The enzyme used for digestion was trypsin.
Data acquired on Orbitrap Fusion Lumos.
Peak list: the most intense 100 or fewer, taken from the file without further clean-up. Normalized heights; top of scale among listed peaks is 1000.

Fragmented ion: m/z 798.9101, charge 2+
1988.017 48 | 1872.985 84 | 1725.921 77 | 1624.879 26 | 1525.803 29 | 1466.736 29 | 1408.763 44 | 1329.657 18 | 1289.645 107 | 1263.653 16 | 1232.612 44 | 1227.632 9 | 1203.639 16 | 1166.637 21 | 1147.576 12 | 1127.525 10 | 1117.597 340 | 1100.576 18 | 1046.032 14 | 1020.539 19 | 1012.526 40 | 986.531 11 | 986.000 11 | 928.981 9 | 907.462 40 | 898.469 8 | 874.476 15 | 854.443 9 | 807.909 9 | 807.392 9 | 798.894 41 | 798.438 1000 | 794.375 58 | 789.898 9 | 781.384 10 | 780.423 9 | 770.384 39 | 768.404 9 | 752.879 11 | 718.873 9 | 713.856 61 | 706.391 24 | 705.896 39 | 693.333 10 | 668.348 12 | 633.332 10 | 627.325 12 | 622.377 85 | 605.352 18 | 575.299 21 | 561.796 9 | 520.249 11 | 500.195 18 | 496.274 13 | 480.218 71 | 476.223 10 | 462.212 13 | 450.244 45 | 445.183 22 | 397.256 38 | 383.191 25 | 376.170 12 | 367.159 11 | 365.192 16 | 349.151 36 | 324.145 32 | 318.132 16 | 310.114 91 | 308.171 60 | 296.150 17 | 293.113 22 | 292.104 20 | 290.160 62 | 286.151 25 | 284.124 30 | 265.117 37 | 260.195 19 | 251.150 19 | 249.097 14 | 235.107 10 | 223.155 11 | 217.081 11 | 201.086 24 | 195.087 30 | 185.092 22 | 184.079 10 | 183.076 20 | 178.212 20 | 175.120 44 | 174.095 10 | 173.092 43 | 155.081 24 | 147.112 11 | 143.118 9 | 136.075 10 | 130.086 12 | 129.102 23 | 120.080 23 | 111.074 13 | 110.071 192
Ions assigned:
- 110.071: Imm-H
- 111.074: Imm-H iso1
- 120.080: Imm-F
- 143.118: a2
- 175.120: y1
- 195.087: HG internal
- 223.155: LH-CO internal
- 251.150: LH internal
- 286.151: y2-NH3
- 290.160: b3-H2O
- 308.171: b3
- 310.114: HGD internal
- 365.192: b4
- 383.191: GDPL internal
- 450.244: y3
- 462.212: b5-H2O
- 480.218: b5
- 693.333: y5
- 713.856: y12 2+
- 789.898: p-H2O 2+
- 794.375: y6
- 907.462: y7
- 1020.539: y8
- 1100.576: y9-NH3
- 1117.597: y9
- 1147.576: b11
- 1232.612: y10
- 1289.645: y11
Proposed peptide: GLHGDPLLTQDFQR
Posterior probability: 99%
Elemental formula: C70H109N21O22; Precursor error: +0.0 ppm; Residues whose order the peaks leave open: G1-L2, Q10-D11, F12-Q13